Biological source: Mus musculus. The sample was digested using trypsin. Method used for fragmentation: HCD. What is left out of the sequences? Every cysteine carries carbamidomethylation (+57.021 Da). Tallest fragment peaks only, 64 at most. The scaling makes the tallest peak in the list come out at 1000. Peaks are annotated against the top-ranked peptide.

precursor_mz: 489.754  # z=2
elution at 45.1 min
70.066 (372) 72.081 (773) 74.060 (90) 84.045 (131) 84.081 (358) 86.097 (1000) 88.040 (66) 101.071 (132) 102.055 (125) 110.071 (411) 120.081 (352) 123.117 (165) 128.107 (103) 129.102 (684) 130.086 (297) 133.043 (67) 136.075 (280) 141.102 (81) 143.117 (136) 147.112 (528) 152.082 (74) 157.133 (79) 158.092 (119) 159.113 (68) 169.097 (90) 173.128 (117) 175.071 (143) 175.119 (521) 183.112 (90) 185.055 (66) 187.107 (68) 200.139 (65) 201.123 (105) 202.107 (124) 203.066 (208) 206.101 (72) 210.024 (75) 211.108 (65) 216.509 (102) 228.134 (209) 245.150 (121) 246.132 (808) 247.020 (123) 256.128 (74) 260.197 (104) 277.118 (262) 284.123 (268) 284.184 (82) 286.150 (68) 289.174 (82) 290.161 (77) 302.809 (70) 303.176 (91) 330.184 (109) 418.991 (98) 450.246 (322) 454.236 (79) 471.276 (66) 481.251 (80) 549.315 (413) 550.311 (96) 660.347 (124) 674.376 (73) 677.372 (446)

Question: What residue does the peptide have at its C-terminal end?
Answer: Residue: arginine (R).

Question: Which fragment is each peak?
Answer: 72.08: imm. V | 175.12: y1 | 677.37: y5 | 549.32: y4 | 120.08: imm. F | 450.25: y3 | 284.12: b3-18 | 203.07: b2 | 175.07: a2 | 101.07: imm. Q | 84.05: imm. Q-17 | 660.35: y5-17 | 158.09: y1-17 | 303.18: y2 | 286.15: y2-17 | 88.04: a1 | 185.06: b2-18

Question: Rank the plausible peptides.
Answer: DSVQVFQR
Assignment confidence: near certain